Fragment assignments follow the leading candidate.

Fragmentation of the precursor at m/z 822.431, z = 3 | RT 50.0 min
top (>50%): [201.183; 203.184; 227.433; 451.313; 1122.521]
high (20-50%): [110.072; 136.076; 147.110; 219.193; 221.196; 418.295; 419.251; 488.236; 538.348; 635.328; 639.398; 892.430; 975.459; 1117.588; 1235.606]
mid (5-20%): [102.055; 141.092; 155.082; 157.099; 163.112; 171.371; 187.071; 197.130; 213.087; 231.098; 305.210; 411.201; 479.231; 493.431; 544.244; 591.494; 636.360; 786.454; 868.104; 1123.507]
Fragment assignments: 451.313 (y1+), 538.348 (y2+), 639.398 (y3+), 786.454 (y4+), 1117.588 (y7+), 419.251 (b1+), 635.328 (b3+), 892.430 (b6+), 1122.521 (b8+), 1235.606 (b9+), 975.459 (b7-H2O+), 102.055 (imm E), 305.210 (whole tag)
Possible peptides:
1) (itraq8)-NSEGEATELITETFTSK(itraq8) | secure
Modified residues: an iTRAQ 8-plex tag on the N-terminus and an iTRAQ 8-plex tag on K17; Share of listed intensity explained: 38%; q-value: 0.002; From protein: General transcription and DNA repair factor IIH helicase/translocase subunit XPB (ERCC3, A0A452EMH2); Protein positions: 201-217

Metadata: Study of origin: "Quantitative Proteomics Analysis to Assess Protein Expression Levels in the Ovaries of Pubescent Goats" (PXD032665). The biological material was derived from Capra hircus. The sample: strain: Anhui white goat; material: ovary; itraq mix: prepubertal and pubertal ovaries. The peptides result from digestion with trypsin. The experiment used Q Exactive HF as its mass spectrometer.